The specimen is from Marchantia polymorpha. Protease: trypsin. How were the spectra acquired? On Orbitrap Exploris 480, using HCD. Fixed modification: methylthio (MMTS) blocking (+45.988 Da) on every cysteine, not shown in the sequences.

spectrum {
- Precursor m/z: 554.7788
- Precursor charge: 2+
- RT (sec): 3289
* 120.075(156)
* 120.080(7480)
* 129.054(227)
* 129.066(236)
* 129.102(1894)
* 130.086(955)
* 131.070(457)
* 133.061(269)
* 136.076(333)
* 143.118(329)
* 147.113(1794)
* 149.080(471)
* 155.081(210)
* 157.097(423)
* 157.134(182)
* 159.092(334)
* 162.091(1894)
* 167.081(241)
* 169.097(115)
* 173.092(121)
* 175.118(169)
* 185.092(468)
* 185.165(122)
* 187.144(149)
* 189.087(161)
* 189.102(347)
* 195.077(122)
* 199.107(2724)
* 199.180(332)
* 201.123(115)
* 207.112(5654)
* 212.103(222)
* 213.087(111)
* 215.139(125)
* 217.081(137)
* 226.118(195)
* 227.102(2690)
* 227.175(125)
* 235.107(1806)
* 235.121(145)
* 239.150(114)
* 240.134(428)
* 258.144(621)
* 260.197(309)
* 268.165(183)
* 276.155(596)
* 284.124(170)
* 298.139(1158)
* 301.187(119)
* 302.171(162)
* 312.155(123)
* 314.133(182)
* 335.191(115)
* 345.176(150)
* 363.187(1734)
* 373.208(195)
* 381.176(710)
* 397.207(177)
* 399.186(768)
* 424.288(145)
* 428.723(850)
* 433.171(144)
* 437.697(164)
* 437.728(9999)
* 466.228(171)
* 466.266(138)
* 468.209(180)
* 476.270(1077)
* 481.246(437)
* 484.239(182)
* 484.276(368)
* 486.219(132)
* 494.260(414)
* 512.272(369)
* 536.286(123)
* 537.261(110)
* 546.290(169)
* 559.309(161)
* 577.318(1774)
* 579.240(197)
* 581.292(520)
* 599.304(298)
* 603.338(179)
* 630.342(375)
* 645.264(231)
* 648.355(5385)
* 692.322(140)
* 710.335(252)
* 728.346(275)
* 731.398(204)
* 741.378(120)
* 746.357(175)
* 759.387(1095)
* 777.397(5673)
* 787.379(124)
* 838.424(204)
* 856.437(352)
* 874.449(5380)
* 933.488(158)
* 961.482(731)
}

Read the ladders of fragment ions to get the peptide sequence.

The 2+ precursor at m/z 554.7788 corresponds to a neutral mass of 1107.543 Da.

y series | from C-terminus | start H2O + H+ (19.018):
y1 147.113: +128.095 = K
y2 276.155: +129.042 = E
y3 363.187: +87.032 = S
y4 476.270: +113.083 = L/I
y5 577.318: +101.048 = T
y6 648.355: +71.037 = A
y7 777.397: +129.042 = E
y8 874.449: +97.052 = P
y9 961.482: +87.033 = S
Step from the last y ion to MH+: 147.07 = F

FSPEATLSEK, calculated mass 1107.545 Da, is the peptide that was matched. Telling L from I takes more than these masses.

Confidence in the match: 0.99
Ion assignments: immonium F (120.080), y1-H2O (129.102), y1-NH3 (130.086), y1 (147.113), AT-H2O internal (155.081), SP-CO internal (157.097), SP-H2O internal (167.081), AT internal (173.092), SP internal (185.092), TL-CO internal (187.144), SE-CO internal (189.087), PE-CO internal (199.107), LS internal (201.123), a2 (207.112), TL internal (215.139), SE internal (217.081), PE internal (227.102), b2 (235.107), y2-H2O (258.144), y2 (276.155), PEA internal (298.139), TLS internal (302.171), SPE internal (314.133), y3-H2O (345.176), y3 (363.187), ATLS internal (373.208), PEAT internal (399.186), y8-H2O++ (428.723), y8++ (437.728), y4 (476.270), y9++ (481.246), PEATL internal (512.272), y5-H2O (559.309), y5 (577.318), PEATLS internal (599.304), y6-H2O (630.342), y6 (648.355), y7-H2O (759.387), y7 (777.397), y8-H2O (856.437), y8 (874.449), y9 (961.482)